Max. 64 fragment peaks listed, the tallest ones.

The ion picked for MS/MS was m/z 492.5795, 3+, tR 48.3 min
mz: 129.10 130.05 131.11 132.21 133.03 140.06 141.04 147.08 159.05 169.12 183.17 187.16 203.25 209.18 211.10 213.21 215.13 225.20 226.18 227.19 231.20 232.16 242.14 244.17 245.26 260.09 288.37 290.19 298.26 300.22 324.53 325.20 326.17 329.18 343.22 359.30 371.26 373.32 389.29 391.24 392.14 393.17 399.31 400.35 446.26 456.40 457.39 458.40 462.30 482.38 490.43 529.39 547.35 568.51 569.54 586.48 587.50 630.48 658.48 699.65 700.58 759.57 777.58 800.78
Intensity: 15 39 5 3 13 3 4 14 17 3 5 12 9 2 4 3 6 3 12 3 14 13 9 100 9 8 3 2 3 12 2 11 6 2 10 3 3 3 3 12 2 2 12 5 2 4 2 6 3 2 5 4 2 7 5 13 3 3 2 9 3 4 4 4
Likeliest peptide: TEC[+57.0215]VWTLQVDPK, near certain, 98%
Formula: C65H102N16O21S
Bond coverage: 9 of 11
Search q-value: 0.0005
Neutral mass: 1474.717 Da
Ions assigned:
244.17,y2
130.05,y1-NH3
159.05,imm. W
129.10,y1-H2O
147.08,y1
231.20,b2
586.48,y5
226.18,y2-H2O
391.24,b3
699.65,y6
203.25,a2
458.40,y4
490.43,b4
213.21,b2-H2O
359.30,y3
587.50,y5 M+1
700.58,y6 M+1
392.14,b3 M+1

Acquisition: The sample was sourced from Sus scrofa domesticus. Sample details: strain: Yorkshire; material: seminal plasma extracellular vesicles; extract: ultracentrifugation-isolated vesicles, urea lysis, FASP trypsin digest. Proteolysis was carried out with trypsin. For these measurements the instrument was Orbitrap Fusion and fragmentation was done by HCD. Fragments were measured at unit resolution, so match them within 0.5 m/z.